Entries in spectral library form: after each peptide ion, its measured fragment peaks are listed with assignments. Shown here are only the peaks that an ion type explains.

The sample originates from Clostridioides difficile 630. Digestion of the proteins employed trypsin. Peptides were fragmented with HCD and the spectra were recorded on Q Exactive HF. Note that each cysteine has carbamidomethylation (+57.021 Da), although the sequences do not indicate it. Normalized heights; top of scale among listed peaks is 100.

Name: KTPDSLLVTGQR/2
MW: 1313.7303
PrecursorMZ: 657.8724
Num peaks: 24
129.114 3 immonium R
175.119 11 y1
212.139 9 b2-H2O
230.150 12 b2
282.109 2 internal PDS-H2O
300.119 13 internal PDS
360.200 7 y3
413.204 8 internal PDSL
461.247 21 y4
526.291 8 internal PDSLL
543.299 14 y10²⁺
560.316 34 y5
593.827 2 y11²⁺
594.326 2 y11²⁺ 13C
625.356 2 internal PDSLLV
648.867 5 p-H2O²⁺
649.369 7 p-H2O²⁺ 13C
673.401 30 y6
786.489 11 y7
873.515 32 y8
988.550 17 y9
1068.579 2 y10-NH3
1085.596 100 y10
1186.652 10 y11
Confidence: 99%

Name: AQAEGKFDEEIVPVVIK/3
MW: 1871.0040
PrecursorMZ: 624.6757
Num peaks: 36
102.055 8 immonium E
120.081 12 immonium F
129.103 57 y1-H2O
130.087 14 y1-NH3
147.113 28 y1
169.134 16 internal VP-CO
172.108 6 a2
183.077 57 b2-NH3
185.165 11 internal IV-CO
186.124 39 internal GK
197.128 33 internal VP
200.103 72 b2
201.087 5 internal AE
213.160 5 internal IV
242.186 6 y2-H2O
260.197 26 y2
271.141 12 b3
278.197 9 y5²⁺
296.197 48 internal VPV
359.266 20 y3
386.205 3 internal AEGK
395.264 9 internal VPVV
409.281 16 internal IVPV
521.187 7 internal FDEE
555.387 100 y5
654.456 31 y6
736.921 5 y13²⁺
737.420 5 y13²⁺ 13C
767.541 18 y7
836.960 13 y15²⁺
892.480 3 y16-NH3²⁺
896.580 11 y8
1025.621 9 y9
1105.477 17 b10
1140.651 13 y10
1287.716 16 y11
Confidence: 99%

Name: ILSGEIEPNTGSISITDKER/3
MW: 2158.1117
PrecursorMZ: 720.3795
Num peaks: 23
102.055 10 immonium E
175.119 12 y1
199.181 100 a2
227.176 38 b2
273.119 34 internal NTG
274.104 44 internal SGE
359.196 10 internal TGSI
387.188 21 internal LSGE
416.213 24 y7-NH3²⁺
432.256 21 y3
648.331 10 y5
700.862 23 y13-NH3²⁺
709.368 81 y13²⁺
761.413 10 y6
764.885 29 y14-H2O²⁺
848.446 49 y7
966.977 21 y18²⁺
1023.533 7 y19²⁺
1048.570 29 y9
1105.586 30 y10
1206.647 10 y11
1417.726 71 y13
1546.785 7 y14
Confidence: 99%